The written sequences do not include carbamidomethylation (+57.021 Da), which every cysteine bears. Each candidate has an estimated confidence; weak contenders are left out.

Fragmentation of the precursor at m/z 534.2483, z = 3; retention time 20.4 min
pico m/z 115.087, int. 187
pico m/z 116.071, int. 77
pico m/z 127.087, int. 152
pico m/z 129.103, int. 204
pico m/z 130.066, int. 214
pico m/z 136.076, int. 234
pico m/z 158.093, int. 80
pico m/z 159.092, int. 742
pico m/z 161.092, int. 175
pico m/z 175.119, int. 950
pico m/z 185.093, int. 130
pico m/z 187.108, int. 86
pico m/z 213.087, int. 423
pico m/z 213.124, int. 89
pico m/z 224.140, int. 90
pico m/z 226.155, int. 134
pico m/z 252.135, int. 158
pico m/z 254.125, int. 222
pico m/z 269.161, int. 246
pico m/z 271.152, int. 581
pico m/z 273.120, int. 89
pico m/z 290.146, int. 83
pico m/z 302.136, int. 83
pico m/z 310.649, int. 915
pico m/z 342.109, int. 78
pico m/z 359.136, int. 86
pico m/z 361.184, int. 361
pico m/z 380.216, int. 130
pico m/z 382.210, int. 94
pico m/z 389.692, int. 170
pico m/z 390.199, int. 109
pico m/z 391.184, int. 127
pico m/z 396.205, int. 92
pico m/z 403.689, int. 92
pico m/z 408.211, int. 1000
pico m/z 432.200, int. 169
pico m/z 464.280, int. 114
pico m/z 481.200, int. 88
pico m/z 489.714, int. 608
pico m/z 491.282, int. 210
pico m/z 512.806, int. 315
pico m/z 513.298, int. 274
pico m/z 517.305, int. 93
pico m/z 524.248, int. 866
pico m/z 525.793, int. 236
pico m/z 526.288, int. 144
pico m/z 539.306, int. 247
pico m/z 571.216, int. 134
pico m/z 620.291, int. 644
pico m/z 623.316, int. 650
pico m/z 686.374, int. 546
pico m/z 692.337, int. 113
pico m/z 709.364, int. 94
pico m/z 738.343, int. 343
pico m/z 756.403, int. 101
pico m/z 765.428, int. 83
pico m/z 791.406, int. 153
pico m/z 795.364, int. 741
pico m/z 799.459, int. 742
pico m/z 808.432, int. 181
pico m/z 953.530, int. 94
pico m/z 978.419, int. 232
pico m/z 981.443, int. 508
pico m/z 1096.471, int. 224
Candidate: NRHPDWGDVYADR - almost certain, 99%
Mods: none; Molecular formula: C69H97N23O22; Error: +3.3 ppm; Share of listed intensity explained: 66%; Backbone bonds with an ion: 11 of 12; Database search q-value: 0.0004; Residues whose order the peaks leave open: N1-R2
Fragment assignments: 136.076 = Imm-Y, 158.093 = y1-NH3+, 159.092 = Imm-W, 175.119 = y1+, 185.093 = internal PD-CO, 213.087 = internal PD, 254.125 = b2-NH3+, 271.152 = b2+, 273.120 = y2-NH3+, 290.146 = y2+, 302.136 = b5-NH3++, 310.649 = b5++, 359.136 = internal DWG, 361.184 = y3+, 380.216 = a3+, 390.199 = b3-H2O+, 391.184 = b3-NH3+, 403.689 = b6++, 408.211 = b3+, 432.200 = b7++, 481.200 = b8-NH3++, 489.714 = b8++, 524.248 = y4+, 571.216 = internal PDWGD, 620.291 = b5+, 623.316 = y5+, 738.343 = y6+, 795.364 = y7+, 978.419 = b8+, 981.443 = y8+, 1096.471 = y9+

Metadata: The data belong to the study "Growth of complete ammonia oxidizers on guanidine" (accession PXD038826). Origin (species): Candidatus Nitrospira inopinata. Digestion was done with trypsin. The peptide ions were fragmented by HCD; the mass spectrometer was Q Exactive HF.